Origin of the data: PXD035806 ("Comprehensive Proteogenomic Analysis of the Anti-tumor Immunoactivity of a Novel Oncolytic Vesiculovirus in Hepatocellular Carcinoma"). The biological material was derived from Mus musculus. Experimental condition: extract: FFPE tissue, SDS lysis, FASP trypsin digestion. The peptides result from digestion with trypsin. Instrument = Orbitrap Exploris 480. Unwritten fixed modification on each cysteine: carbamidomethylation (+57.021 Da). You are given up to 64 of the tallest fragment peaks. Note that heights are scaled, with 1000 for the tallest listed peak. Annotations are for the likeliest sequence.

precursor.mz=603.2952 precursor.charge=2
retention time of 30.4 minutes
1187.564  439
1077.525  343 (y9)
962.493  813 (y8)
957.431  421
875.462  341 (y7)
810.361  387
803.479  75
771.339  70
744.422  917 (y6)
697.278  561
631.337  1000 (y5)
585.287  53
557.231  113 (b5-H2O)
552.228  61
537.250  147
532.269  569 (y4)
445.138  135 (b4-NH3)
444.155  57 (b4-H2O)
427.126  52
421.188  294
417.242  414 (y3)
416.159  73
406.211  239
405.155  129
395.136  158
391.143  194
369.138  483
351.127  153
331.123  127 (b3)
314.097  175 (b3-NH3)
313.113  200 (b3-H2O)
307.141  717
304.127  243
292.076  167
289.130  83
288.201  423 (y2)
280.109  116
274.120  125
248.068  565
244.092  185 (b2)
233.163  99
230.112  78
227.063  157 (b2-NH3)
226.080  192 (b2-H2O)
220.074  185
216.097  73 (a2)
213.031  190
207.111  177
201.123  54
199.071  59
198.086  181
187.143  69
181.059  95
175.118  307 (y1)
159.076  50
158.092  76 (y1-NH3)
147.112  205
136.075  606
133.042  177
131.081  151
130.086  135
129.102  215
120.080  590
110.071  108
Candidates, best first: {"QDSMLVDELR": 0.99}
PTMs: none | Chemical formula: C49H84N14O19S | Calculated mass: 1204.5758 Da | Error: +0.0 ppm | Cleavages seen: 9 of 9 | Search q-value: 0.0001 | Species: Mus musculus | Neutral mass: 1204.576 Da